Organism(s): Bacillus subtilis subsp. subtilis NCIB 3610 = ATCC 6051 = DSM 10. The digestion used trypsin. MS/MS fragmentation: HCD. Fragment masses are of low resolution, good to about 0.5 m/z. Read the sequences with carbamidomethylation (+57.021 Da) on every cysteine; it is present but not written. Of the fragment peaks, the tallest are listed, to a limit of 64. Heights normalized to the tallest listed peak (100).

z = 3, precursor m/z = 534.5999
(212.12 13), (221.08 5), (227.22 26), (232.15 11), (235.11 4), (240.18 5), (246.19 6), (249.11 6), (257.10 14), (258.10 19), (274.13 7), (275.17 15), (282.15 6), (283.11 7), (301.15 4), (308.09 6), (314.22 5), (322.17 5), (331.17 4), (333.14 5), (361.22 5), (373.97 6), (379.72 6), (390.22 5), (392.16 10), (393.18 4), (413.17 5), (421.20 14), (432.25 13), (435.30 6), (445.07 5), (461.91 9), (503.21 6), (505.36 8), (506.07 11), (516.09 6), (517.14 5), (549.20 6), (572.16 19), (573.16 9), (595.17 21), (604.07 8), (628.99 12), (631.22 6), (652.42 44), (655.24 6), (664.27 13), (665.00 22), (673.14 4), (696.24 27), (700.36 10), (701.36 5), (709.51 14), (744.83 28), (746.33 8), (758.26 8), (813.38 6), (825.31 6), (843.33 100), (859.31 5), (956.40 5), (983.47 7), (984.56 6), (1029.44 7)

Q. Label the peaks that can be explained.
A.
  275.17 y2 +QK
  390.22 y3 +D
  503.21 y4 +L
  746.33 y6 +DK
  604.07 y10++
  652.42 y11++ +P
  709.51 y12++ +N
  664.27 b12++
  257.10 y2-H2O
  258.10 y2-NH3
  421.20 y7-H2O++
  700.36 y12-H2O++
  282.15 b3-NH3

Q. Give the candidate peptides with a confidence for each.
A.
1) SPNPSEMLDKLDQK, 99%

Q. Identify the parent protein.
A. Uncharacterized metallophosphoesterase-like protein YydB (yydB, Q45600), residues 103 to 116.

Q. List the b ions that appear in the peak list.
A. b12.